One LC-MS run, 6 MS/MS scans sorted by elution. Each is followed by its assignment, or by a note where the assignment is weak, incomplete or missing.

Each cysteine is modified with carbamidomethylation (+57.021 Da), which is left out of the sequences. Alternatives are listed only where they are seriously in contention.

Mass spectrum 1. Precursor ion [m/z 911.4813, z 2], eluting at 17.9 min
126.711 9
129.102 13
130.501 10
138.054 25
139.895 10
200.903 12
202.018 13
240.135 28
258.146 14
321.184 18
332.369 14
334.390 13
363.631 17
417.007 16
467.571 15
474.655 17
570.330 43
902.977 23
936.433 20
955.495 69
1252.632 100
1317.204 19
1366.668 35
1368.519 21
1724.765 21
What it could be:
1. VVEKNPAEPEFHQAVK - 60%
2. something else - 40%
Interpreted peaks:
126.711 9 unknown
129.102 13 y1-H2O+
130.501 10 unknown
138.054 25 unknown
139.895 10 unknown
200.903 12 unknown
202.018 13 unknown
240.135 28 internal-EK-H2O
258.146 14 internal-EK
321.184 18 unknown
332.369 14 unknown
334.390 13 unknown
363.631 17 unknown
417.007 16 unknown
467.571 15 unknown
474.655 17 unknown
570.330 43 b5+
902.977 23 parent-NH3++
936.433 20 unknown
955.495 69 y8+
1252.632 100 y11+
1317.204 19 unknown
1366.668 35 y12+
1368.519 21 unknown
1724.765 21 unknown

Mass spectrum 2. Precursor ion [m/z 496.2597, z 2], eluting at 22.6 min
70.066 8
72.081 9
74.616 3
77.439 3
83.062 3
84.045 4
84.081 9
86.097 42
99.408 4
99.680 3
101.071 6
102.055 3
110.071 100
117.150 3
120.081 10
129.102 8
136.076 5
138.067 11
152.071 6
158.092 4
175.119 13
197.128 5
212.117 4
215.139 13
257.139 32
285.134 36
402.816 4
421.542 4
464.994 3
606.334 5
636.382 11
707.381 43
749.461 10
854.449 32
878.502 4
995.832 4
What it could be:
1. HFTVQGFR - 98%
Molecular formula: C46H66N14O11
Order not fixed by the main ion series: V4-F7
Interpreted peaks:
70.066 8 unknown
72.081 9 imm(V)
74.616 3 unknown
77.439 3 unknown
83.062 3 unknown
84.045 4 imm(Q-NH3)
84.081 9 unknown
86.097 42 unknown
99.408 4 unknown
99.680 3 unknown
101.071 6 imm(Q)
102.055 3 unknown
110.071 100 imm(H)
117.150 3 unknown
120.081 10 imm(F)
129.102 8 unknown
136.076 5 unknown
138.067 11 unknown
152.071 6 unknown
158.092 4 y1-NH3+
175.119 13 y1+
197.128 5 unknown
212.117 4 unknown
215.139 13 unknown
257.139 32 a2+
285.134 36 b2+
402.816 4 unknown
421.542 4 unknown
464.994 3 unknown
606.334 5 y5+
636.382 11 unknown
707.381 43 y6+
749.461 10 unknown
854.449 32 y7+
878.502 4 unknown
995.832 4 unknown

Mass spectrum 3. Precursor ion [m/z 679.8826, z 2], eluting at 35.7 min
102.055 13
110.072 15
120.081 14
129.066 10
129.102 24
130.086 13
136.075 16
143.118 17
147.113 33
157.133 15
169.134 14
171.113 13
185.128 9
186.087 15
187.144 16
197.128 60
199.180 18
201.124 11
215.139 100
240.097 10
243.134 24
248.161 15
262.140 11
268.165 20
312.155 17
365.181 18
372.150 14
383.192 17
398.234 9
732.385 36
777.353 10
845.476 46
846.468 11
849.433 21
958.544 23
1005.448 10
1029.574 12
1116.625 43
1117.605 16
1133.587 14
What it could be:
1. EISALLNEQITK - 99%
Molecular formula: C59H103N15O21
Order not fixed by the main ion series: E1-I2, S3-A4, N7-I10
Interpreted peaks:
102.055 13 a1+
110.072 15 unknown
120.081 14 unknown
129.066 10 unknown
129.102 24 y1-H2O+
130.086 13 y1-NH3+
136.075 16 unknown
143.118 17 unknown
147.113 33 y1+
157.133 15 internal-AL-CO
169.134 14 unknown
171.113 13 unknown
185.128 9 internal-AL
186.087 15 unknown
187.144 16 unknown
197.128 60 unknown
199.180 18 unknown
201.124 11 internal-IS
215.139 100 a2+
240.097 10 unknown
243.134 24 b2+
248.161 15 y2+
262.140 11 unknown
268.165 20 unknown
312.155 17 b3-H2O+
365.181 18 unknown
372.150 14 internal-NEQ
383.192 17 b4-H2O+
398.234 9 unknown
732.385 36 y6+
777.353 10 unknown
845.476 46 y7+
846.468 11 unknown
849.433 21 unknown
958.544 23 y8+
1005.448 10 unknown
1029.574 12 unknown
1116.625 43 y10+
1117.605 16 unknown
1133.587 14 unknown

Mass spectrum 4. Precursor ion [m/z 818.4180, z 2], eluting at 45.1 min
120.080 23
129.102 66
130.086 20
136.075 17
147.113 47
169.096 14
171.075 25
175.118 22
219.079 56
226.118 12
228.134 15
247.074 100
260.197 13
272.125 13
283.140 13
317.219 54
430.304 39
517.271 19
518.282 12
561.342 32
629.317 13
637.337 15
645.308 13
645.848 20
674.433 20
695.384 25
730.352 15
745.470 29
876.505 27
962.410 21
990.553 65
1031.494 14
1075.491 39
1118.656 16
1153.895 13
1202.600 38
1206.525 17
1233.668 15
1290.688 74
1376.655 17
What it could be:
1. DMVGDKNMALMLGIK - 99%
Molecular formula: C69H122N18O21S3
Order not fixed by the main ion series: D1-M2
Interpreted peaks:
120.080 23 unknown
129.102 66 y1-H2O+
130.086 20 y1-NH3+
136.075 17 unknown
147.113 47 y1+
169.096 14 unknown
171.075 25 unknown
175.118 22 unknown
219.079 56 a2+
226.118 12 unknown
228.134 15 unknown
247.074 100 b2+
260.197 13 y2+
272.125 13 internal-VGD
283.140 13 unknown
317.219 54 y3+
430.304 39 y4+
517.271 19 unknown
518.282 12 unknown
561.342 32 y5+
629.317 13 unknown
637.337 15 y12-NH3++
645.308 13 unknown
645.848 20 y12++
674.433 20 y6+
695.384 25 y13++
730.352 15 unknown
745.470 29 y7+
876.505 27 y8+
962.410 21 b9+
990.553 65 y9+
1031.494 14 unknown
1075.491 39 b10+
1118.656 16 y10+
1153.895 13 unknown
1202.600 38 unknown
1206.525 17 b11+
1233.668 15 y11+
1290.688 74 y12+
1376.655 17 b13+

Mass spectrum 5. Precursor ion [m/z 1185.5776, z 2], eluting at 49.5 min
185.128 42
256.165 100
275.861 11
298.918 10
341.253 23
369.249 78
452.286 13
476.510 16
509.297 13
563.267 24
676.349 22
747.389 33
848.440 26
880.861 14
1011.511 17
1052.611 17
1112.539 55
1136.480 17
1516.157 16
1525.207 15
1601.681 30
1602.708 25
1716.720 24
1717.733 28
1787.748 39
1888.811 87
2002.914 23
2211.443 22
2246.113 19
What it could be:
1. AIALITADCDDVTYTALDEATK - 99%
Molecular formula: C101H164N24O39S
Order not fixed by the main ion series: A1-I2, C9-V12, D18-K22
Interpreted peaks:
185.128 42 b2+
256.165 100 b3+
275.861 11 unknown
298.918 10 unknown
341.253 23 a4+
369.249 78 b4+
452.286 13 unknown
476.510 16 unknown
509.297 13 unknown
563.267 24 y5+
676.349 22 y6+
747.389 33 y7+
848.440 26 y8+
880.861 14 unknown
1011.511 17 y9+
1052.611 17 unknown
1112.539 55 y10+
1136.480 17 unknown
1516.157 16 unknown
1525.207 15 unknown
1601.681 30 y14+
1602.708 25 unknown
1716.720 24 y15+
1717.733 28 y15+ isotope
1787.748 39 y16+
1888.811 87 y17+
2002.914 23 unknown
2211.443 22 unknown
2246.113 19 unknown

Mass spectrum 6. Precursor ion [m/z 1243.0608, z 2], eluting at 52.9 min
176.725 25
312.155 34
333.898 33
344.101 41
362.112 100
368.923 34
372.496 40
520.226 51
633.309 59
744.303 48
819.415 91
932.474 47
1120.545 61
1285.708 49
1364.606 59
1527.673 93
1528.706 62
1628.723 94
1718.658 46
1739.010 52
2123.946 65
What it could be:
1. NSCPVDALTYDEMGLSVIDEEK - 90%
Molecular formula: C104H165N25O41S2
Order not fixed by the main ion series: N1-C3, P4-A7, D11-E12, M13-L15, S16-V17, D19-K22
Interpreted peaks:
176.725 25 unknown
312.155 34 internal-PVD
333.898 33 unknown
344.101 41 b3-H2O+
362.112 100 b3+
368.923 34 unknown
372.496 40 unknown
520.226 51 y4+
633.309 59 y5+
744.303 48 b7+
819.415 91 y7+
932.474 47 unknown
1120.545 61 y10+
1285.708 49 unknown
1364.606 59 y12+
1527.673 93 y13+
1528.706 62 unknown
1628.723 94 y14+
1718.658 46 unknown
1739.010 52 unknown
2123.946 65 unknown

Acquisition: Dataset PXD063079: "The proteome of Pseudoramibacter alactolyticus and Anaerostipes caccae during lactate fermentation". Species in the dataset: Anaerostipes caccae and Pseudoramibacter alactolyticus. Conditions of this sample: material: cells; time: mid-exponential phase. Proteins were subjected to digestion with trypsin. Instrument used: Q Exactive. Fragmentation used: HCD.